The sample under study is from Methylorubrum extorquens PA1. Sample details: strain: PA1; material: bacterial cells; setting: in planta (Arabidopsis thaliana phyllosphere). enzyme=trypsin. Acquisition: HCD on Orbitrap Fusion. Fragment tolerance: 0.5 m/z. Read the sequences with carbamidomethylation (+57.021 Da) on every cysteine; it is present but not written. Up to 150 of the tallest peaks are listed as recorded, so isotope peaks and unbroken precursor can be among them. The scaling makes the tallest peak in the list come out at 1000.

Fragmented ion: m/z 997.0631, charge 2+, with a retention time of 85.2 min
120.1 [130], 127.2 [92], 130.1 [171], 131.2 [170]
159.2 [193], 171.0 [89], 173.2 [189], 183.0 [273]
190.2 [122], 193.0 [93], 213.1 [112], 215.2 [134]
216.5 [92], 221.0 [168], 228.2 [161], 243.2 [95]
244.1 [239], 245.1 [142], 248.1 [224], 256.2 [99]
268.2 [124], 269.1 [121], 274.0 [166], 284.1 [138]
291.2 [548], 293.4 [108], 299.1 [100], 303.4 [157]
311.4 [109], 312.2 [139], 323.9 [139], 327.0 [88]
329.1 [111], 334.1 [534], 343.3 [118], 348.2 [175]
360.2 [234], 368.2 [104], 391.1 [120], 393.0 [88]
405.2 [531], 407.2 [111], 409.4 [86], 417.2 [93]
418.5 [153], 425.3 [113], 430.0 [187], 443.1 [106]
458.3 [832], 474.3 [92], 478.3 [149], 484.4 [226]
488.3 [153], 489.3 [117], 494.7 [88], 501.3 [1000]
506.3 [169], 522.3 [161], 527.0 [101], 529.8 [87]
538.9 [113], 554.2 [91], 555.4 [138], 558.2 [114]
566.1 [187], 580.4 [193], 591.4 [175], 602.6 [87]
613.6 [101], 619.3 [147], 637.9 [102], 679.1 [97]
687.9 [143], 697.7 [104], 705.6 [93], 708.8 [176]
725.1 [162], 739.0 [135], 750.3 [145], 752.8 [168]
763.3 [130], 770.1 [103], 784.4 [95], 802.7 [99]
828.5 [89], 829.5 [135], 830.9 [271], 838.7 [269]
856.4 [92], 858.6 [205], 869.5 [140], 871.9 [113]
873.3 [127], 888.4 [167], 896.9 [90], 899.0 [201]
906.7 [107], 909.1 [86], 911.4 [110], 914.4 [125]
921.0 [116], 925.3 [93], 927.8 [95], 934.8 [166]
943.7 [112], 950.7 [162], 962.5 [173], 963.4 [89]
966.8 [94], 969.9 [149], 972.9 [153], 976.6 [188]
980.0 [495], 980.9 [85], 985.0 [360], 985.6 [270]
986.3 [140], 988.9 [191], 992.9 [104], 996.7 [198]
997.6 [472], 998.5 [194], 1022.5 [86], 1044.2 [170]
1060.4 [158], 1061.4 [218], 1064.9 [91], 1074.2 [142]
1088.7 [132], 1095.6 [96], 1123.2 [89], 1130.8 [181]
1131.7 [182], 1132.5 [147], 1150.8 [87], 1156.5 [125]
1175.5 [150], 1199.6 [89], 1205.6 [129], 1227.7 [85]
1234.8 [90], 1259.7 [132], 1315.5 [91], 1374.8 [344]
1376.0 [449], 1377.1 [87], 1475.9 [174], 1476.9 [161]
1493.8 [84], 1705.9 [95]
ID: GYLAITPFPAGAEFGILKK (0.99)
Formula: C97H149N21O24; Monoisotopic mass: 1992.1084 Da; Precursor mass error: +1.6 ppm; Explained intensity: 18%; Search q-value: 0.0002; Protein: ABC transporter permease (BK022_09145, A0A1S1P1R1); Protein positions: 290-308; Species: Methylorubrum extorquens; Neutral mass: 1992.112 Da; Residues the ladder does not order: G1-Y2, P7-F8, P9-A10, G11-E13, I16-K19
Annotated peaks: 501.3 is y4, 558.2 is y5, 705.6 is y6, 962.5 is y9, 1130.8 is y11, 1374.8 is y13, 1475.9 is y14, 221.0 is b2, 334.1 is b3, 405.2 is b4, 619.3 is b6, 484.4 is y4-NH3, 193.0 is a2, 591.4 is a6, 120.1 is immonium F, 963.4 is y9 isotope, 1476.9 is y14 isotope